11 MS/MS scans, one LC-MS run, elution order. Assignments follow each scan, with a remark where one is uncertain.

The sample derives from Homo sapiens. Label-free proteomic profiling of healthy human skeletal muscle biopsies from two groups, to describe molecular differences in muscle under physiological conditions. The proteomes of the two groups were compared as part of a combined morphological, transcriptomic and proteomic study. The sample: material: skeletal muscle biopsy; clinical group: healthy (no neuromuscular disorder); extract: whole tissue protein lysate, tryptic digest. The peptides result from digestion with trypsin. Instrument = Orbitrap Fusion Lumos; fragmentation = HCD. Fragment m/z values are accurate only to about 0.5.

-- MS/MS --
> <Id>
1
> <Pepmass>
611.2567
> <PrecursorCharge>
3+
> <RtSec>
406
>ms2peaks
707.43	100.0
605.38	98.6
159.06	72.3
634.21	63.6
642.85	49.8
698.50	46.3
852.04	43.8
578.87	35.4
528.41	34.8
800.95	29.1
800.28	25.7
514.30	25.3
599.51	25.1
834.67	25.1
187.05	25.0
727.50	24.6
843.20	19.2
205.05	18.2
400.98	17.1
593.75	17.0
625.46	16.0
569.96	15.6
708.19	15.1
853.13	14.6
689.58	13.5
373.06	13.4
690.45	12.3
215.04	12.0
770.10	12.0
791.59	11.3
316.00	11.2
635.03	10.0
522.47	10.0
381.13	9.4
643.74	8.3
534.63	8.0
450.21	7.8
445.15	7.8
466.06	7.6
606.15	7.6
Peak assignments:
ion	m/z
y8 2+	514.30
y9 2+	578.87
y10 2+	642.85
y11 2+	707.43
y12 2+	800.28
y13 2+	852.04
y9-H2O 2+	569.96
y11-H2O 2+	698.50
y11-H2O 3+	466.06
b2-H2O	215.04
a2	205.05
p-H2O 3+	605.38
immonium W	159.06
Best candidate: ECWEQEHEEREAEK [confident]
PTMs: none
Molecular formula: C75H110N22O30S
Mass error: +0.2 ppm
Protein: Troponin I, slow skeletal muscle (TNNI1, P19237)
Location: 28-41

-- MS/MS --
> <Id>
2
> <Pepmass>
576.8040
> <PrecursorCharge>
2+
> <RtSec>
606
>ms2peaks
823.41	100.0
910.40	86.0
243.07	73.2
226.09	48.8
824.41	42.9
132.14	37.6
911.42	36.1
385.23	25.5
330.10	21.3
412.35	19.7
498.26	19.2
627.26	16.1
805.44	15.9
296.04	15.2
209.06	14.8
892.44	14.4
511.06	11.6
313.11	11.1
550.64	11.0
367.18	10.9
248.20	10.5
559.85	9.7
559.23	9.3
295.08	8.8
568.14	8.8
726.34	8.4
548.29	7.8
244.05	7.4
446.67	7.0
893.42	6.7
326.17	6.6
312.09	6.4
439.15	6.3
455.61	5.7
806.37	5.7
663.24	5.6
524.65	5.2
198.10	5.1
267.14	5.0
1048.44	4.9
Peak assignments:
ion	m/z
y2	248.20
y3	385.23
y4	498.26
y5	627.26
y6	726.34
y7	823.41
y7 2+	412.35
y8	910.40
y8 2+	455.61
b2	243.07
b3	330.10
y3-H2O	367.18
y7-H2O	805.44
y8-H2O	892.44
y8-H2O 2+	446.67
b2-NH3	226.09
b3-H2O	312.09
b3-NH3	313.11
y7 13C	824.41
y8 13C	911.42
Best candidate: NQSPVELHTK [confident]
PTMs: none
Molecular formula: C49H81N15O17
Mass error: -0.0 ppm
Protein: Carbonic anhydrase 3 (CA3, P07451)
Location: 27-36

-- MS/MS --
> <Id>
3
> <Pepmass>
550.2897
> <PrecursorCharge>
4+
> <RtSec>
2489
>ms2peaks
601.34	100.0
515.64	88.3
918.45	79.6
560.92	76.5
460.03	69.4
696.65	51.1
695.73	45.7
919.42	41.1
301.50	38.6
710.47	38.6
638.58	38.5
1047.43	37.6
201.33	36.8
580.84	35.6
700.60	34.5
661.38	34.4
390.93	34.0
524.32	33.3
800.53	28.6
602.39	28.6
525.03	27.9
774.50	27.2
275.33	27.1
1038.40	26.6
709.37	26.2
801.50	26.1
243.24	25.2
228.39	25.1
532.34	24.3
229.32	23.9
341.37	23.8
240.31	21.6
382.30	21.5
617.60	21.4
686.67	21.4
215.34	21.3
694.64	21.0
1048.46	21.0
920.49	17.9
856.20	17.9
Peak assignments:
ion	m/z
y2	275.33
y4	532.34
y5	661.38
y6	774.50
y8	918.45
y8 2+	460.03
y9	1047.43
y9 2+	524.32
y10 2+	580.84
y11 2+	638.58
y12 2+	695.73
y18 3+	700.60
b2	228.39
b3	341.37
b6	709.37
b9	1038.40
y8 13C	919.42
y9 13C	1048.46
Best candidate: VKLEQQ(-17.03)VDDLEGSLEQEKK [unlikely]

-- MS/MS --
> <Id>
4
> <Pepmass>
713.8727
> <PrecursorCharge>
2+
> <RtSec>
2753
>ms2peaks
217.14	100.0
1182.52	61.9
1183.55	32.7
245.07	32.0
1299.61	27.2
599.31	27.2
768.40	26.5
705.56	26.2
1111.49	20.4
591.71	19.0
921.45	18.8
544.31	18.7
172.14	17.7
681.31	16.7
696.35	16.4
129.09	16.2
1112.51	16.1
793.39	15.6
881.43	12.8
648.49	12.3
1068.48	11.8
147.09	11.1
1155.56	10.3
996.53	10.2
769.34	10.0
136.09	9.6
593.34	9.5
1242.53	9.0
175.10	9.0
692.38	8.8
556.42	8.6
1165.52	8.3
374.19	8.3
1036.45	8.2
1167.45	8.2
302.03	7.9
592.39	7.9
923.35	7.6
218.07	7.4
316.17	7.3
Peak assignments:
ion	m/z
y1	147.09
y3	374.19
y5	544.31
y6	681.31
y7	768.40
y8	881.43
y9	996.53
y10	1111.49
y10 2+	556.42
y11	1182.52
y11 2+	591.71
y12 2+	648.49
b2	245.07
b3	316.17
b11	1167.45
y1-H2O	129.09
y11-NH3	1165.52
b9-NH3	923.35
a2	217.14
y7 13C	769.34
y10 13C	1112.51
y11 13C	1183.55
Best candidate: MIADDISHGLNLK [confident]
PTMs: none
Molecular formula: C61H103N17O20S
Mass error: +1.6 ppm
Protein: AMP deaminase 1 (AMPD1, P23109)
Location: 587-599

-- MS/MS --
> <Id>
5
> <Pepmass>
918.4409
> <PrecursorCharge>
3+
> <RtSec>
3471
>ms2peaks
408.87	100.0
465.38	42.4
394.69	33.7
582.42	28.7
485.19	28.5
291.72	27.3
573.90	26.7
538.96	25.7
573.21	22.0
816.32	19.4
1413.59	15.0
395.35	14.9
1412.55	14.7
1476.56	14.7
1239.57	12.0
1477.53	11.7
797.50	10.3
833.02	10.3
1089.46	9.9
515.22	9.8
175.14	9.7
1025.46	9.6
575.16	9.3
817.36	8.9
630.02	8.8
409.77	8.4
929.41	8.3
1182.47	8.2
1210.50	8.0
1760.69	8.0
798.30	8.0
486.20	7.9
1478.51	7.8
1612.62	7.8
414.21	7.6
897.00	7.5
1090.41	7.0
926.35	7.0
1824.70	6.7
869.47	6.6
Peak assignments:
ion	m/z
y1	175.14
y7	926.35
y8	1089.46
y15	1824.70
b3	414.21
b4	485.19
b5 2+	291.72
b7	816.32
b7 2+	408.87
b8	929.41
b8 2+	465.38
b9 2+	538.96
b14 2+	797.50
b15 2+	833.02
b20 2+	1182.47
b11-H2O 2+	630.02
b10 2+ or b5	582.42
b7 13C	817.36
y8 13C	1090.41
Best candidate: RQEAPPHIFSISDN(+0.98)AYQFM(+15.99)LTDR [likely] / RQEAPPHIFSISDNAYQFM(+15.99)LTDR via the M+1 peak [unlikely]

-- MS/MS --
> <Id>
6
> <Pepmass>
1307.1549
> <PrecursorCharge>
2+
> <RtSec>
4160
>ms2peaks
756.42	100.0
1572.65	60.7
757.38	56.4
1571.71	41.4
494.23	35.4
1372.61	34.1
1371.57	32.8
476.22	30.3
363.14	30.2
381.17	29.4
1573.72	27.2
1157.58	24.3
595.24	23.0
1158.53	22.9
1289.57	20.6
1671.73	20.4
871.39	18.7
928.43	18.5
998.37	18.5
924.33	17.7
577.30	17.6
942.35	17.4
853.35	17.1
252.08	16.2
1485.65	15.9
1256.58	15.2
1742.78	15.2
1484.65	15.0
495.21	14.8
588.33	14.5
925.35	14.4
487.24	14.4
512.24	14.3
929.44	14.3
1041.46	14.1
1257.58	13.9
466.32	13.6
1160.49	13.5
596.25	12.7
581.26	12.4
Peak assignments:
ion	m/z
y4	487.24
y5	588.33
y7	756.42
y9	928.43
y11	1158.53
y12	1257.58
y13	1372.61
y14	1485.65
y15	1572.65
y16	1671.73
b5	512.24
b9	942.35
b10	1041.46
b4-H2O	381.17
b5-H2O	494.23
b6-H2O	595.24
b8-H2O	853.35
b9-H2O	924.33
y8 or b8	871.39
b17 or y17	1742.78
b5-H2O 13C	495.21
y7 13C	757.38
y15 13C	1573.72
Best candidate: EPATITEEAVSIDVTQ(+0.98)GDPATLQVK [likely]

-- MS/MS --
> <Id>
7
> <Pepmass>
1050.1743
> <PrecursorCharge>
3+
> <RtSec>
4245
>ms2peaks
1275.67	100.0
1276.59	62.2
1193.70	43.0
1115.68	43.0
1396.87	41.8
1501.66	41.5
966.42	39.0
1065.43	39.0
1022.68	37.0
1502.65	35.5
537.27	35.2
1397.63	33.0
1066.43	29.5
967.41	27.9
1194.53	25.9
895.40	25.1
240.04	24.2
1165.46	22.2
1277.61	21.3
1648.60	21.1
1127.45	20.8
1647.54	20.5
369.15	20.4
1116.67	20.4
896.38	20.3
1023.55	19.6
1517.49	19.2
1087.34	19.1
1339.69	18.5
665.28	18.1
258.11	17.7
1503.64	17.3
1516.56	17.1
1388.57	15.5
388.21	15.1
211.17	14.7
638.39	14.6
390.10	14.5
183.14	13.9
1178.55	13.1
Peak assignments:
ion	m/z
y3	369.15
y5	537.27
y6	665.28
y8	895.40
y9	966.42
y10	1065.43
y11	1178.55
y12	1275.67
y12 2+	638.39
y14	1501.66
y19 2+	1087.34
y20 2+	1115.68
y21 2+	1165.46
y22 2+	1193.70
y24 2+	1339.69
y25 2+	1396.87
b3	258.11
b11	1127.45
b14	1516.56
b15	1647.54
b3-H2O	240.04
y9 13C	967.41
y10 13C	1066.43
y12 13C	1276.59
y14 13C	1502.65
b14 13C	1517.49
b15 13C	1648.60
Best candidate: VSAVNEYGVGEPYEMPEPIVATEQPAPPR plus a sodium ion in place of a proton (+21.982 Da), site not determined [probable]
Protein: Titin (TTN, Q8WZ42)
Location: 29449-29477

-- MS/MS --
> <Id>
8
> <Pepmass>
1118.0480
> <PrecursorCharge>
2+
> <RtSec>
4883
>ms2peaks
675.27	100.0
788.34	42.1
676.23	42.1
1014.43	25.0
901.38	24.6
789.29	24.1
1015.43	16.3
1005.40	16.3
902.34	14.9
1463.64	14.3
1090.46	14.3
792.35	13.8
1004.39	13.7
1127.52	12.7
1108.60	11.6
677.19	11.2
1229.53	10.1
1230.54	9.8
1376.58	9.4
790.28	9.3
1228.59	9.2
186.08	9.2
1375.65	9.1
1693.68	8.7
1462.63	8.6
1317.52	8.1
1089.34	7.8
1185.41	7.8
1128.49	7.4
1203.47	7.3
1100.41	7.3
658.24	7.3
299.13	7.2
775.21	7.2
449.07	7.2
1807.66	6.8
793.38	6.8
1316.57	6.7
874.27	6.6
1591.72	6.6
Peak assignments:
ion	m/z
y3	449.07
y5	675.27
y6	788.34
y7	901.38
y8	1014.43
y9	1127.52
y10	1228.59
y11	1375.65
y12	1462.63
y13	1591.72
b2	186.08
b3	299.13
y5-NH3	658.24
b10-H2O	1090.46
b11-H2O	1203.47
b12-H2O	1316.57
b12-NH3	1317.52
y5 13C	676.23
y6 13C	789.29
y7 13C	902.34
y8 13C	1015.43
y9 13C	1128.49
y11 13C	1376.58
Best candidate: ANIEN(+0.98)TESFTLLIIPEC(+57.02)NR [probable]
PTMs: deamidation on N5 and carbamidomethylation on C17
Molecular formula: C96H155N25O34S
Mass error: -3.3 ppm
Protein: Titin (TTN, Q8WZ42)
Location: 21748-21766

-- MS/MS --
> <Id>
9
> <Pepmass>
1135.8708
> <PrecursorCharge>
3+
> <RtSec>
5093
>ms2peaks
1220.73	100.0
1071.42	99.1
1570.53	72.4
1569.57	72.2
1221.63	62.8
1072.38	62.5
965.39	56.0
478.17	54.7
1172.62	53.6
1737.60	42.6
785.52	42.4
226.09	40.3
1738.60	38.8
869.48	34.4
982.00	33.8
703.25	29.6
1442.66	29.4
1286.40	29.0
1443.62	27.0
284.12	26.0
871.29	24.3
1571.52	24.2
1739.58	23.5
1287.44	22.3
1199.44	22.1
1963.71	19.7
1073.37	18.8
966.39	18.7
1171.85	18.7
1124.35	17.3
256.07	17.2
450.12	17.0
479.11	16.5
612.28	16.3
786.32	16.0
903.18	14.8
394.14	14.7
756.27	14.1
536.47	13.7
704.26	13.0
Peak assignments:
ion	m/z
y4	478.17
y6	756.27
y7	903.18
y9	1071.42
y9 2+	536.47
y10	1199.44
y11	1286.40
y13	1569.57
y13 2+	785.52
y15	1737.60
y15 2+	869.48
y17	1963.71
y17 2+	982.00
y19 2+	1124.35
y20 2+	1172.62
y21 2+	1220.73
b7	612.28
b11	965.39
b15	1442.66
b3-H2O	226.09
y4 13C	479.11
b11 13C	966.39
y9 13C	1072.38
y11 13C	1287.44
b15 13C	1443.62
y13 13C	1570.53
y15 13C	1738.60
Best candidate: GVSSPIAGPAQPPPWPQ(+0.98)PAPWSQPAFYDSSER [unlikely] / GVSSPIAGPAQPPPWPQPAPWSQPAFYDSSER via the M+1 peak [unlikely] / GVSSPIAGPAQ(+0.98)PPPWPQPAPWSQPAFYDSSER [unlikely]

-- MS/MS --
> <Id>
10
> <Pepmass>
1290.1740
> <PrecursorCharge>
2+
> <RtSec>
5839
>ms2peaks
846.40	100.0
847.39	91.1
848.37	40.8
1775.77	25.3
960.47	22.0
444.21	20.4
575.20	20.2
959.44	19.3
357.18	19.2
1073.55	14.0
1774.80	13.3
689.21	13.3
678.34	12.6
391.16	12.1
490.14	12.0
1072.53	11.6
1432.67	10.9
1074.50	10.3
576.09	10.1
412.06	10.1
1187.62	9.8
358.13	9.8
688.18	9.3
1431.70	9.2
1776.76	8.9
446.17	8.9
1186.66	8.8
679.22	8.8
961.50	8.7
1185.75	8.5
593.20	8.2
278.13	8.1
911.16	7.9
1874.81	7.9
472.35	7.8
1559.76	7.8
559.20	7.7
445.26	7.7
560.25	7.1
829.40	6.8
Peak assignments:
ion	m/z
y3	357.18
y4	444.21
y6	678.34
y8	846.40
y9	959.44
y10	1072.53
y11	1185.75
y13	1431.70
y14	1559.76
y16	1774.80
b5	593.20
y8-NH3	829.40
b4-H2O	412.06
b5-H2O	575.20
b6-H2O	688.18
b6-NH3	689.21
y4 13C	445.26
Best candidate: ESVNYLVSQQN(+0.98)MLLIPASFSPLK [possible] / ESVNYLVSQQ(+0.98)NMLLIPASFSPLK [unlikely]

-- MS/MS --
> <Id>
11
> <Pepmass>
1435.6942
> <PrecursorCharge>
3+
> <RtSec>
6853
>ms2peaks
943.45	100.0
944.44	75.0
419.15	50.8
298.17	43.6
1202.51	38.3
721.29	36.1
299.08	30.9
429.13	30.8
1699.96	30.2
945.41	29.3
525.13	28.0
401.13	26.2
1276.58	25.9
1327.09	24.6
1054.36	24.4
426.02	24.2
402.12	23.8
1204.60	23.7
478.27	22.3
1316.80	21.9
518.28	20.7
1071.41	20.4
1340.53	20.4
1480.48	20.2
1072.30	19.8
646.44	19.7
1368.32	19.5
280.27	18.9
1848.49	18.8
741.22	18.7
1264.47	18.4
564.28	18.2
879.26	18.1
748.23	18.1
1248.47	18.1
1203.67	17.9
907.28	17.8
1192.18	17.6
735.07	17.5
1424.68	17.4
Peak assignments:
ion	m/z
y4	419.15
y5	518.28
y6	646.44
y9	943.45
y11	1202.51
y23 2+	1248.47
y24 2+	1276.58
b3	298.17
b4	429.13
b6	721.29
b7	907.28
a5	564.28
y4-H2O or a4	401.13
y9 13C	944.44
y11 13C	1203.67
Best candidate: SPLMYEWYQEYYVGAAHGLAGIYYYLMQPSLQVSQGK via the M+1 peak [probable]
PTMs: none
Molecular formula: C202H287N45O56S2
Protein: Glutathione S-transferase LANCL1 (LANCL1, O43813)
Location: 203-239